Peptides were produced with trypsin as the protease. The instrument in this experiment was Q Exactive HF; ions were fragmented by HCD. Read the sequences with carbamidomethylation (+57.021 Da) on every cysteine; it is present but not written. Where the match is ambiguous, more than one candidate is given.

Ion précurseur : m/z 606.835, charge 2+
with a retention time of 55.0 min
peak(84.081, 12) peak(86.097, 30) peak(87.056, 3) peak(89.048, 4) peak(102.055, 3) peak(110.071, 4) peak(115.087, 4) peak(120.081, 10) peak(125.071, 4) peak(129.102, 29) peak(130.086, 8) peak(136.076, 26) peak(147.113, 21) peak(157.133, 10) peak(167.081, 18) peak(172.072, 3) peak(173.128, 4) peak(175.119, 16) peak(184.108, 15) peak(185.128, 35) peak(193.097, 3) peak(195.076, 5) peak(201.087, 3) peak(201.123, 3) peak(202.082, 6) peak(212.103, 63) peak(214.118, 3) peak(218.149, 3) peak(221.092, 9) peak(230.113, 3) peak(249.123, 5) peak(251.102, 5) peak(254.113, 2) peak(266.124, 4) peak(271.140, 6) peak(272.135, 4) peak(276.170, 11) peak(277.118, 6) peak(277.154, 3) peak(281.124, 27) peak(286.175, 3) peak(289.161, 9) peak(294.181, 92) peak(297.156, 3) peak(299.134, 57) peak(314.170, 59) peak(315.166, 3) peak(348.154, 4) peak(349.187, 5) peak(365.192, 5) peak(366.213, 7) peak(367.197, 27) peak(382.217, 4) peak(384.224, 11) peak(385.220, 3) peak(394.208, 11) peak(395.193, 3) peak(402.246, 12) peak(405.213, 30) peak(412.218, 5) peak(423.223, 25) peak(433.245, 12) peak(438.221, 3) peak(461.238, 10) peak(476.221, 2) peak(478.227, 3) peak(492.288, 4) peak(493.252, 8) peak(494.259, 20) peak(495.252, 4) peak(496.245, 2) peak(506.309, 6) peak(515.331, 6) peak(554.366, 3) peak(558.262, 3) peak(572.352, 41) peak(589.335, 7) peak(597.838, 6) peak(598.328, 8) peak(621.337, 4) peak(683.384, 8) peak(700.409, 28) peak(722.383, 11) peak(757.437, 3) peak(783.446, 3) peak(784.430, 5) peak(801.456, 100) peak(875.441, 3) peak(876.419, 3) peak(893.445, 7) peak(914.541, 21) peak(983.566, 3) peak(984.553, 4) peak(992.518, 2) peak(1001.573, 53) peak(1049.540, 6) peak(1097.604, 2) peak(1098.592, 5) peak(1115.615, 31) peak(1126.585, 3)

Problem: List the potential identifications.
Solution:
1. PNSITQGLLNR (99%)

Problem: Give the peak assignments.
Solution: 86.097 imm(L/I) | 87.056 imm(N) | 173.128 internal SI-28 | 175.119 y1 | 184.108 a2 | 195.076 b2-17 | 201.123 internal SI | 202.082 internal NS | 212.103 b2 | 230.113 internal TQ | 271.140 a3 | 272.135 y2-17 | 281.124 b3-18 | 289.161 y2 | 297.156 internal NSI-18 | 299.134 b3 | 315.166 internal NSI | 384.224 a4 | 385.220 y3-17 | 394.208 b4-18 | 395.193 b4-17 | 402.246 y3 | 412.218 b4 | 492.288 y9-18^2 | 495.252 b5-18 | 496.245 b5-17 | 515.331 y4 | 572.352 y5 | 597.838 precursor-18^2 | 598.328 precursor-17^2 | 683.384 y6-17 | 700.409 y6 | 783.446 y7-18 | 784.430 y7-17 | 801.456 y7 | 914.541 y8 | 983.566 y9-18 | 984.553 y9-17 | 1001.573 y9 | 1097.604 y10-18 | 1098.592 y10-17 | 1115.615 y10

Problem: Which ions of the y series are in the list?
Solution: y1, y2, y3, y4, y5, y6, y7, y8, y9 and y10.

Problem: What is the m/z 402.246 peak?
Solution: At m/z 402.246 the ion is y3, which denotes the last 3 residues (LNR), charge 1+.